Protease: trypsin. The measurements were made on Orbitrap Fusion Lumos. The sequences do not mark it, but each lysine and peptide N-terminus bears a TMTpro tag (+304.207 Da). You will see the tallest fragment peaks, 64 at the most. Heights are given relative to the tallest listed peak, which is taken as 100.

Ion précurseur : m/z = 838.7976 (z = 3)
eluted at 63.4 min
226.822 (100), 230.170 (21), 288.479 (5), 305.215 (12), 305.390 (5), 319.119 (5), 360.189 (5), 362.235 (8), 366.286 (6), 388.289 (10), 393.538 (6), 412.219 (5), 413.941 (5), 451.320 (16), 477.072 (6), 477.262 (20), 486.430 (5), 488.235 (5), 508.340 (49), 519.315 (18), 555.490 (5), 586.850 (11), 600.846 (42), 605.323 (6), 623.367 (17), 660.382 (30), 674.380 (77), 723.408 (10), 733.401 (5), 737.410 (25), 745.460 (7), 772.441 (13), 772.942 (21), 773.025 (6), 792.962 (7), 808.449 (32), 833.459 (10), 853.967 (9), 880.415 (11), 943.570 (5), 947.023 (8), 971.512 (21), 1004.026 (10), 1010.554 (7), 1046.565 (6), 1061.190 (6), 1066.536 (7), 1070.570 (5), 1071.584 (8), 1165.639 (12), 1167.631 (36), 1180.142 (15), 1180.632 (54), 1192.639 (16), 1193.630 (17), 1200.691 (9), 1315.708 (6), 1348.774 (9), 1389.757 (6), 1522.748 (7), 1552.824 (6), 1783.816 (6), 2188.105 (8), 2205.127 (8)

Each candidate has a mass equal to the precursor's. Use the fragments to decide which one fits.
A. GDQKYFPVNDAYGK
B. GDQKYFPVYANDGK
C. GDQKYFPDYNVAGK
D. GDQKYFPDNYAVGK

Choice B (GDQKYFPVYANDGK). The matched b and y ions number 14 for A, 18 for B, 12 for C and 12 for D.

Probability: 99%
Fragment ions:
- 451.32: y1
- 508.34: y2
- 623.37: y3
- 737.41: y4
- 808.45: y5
- 971.51: y6
- 1070.57: y7
- 1167.63: y8
- 362.24: b1
- 477.26: b2
- 605.32: b3
- 519.32: b4(2+)
- 1200.69: b5
- 600.85: b5(2+)
- 674.38: b6(2+)
- 772.44: b8(2+)
- 853.97: b9(2+)
- 1004.03: b12(2+)
- 947.02: y11-NH3(2+)
- 1010.55: y12-H2O(2+)
- 360.19: PVY internal
- 305.22: intact tag
- 772.94: b8(2+) iso1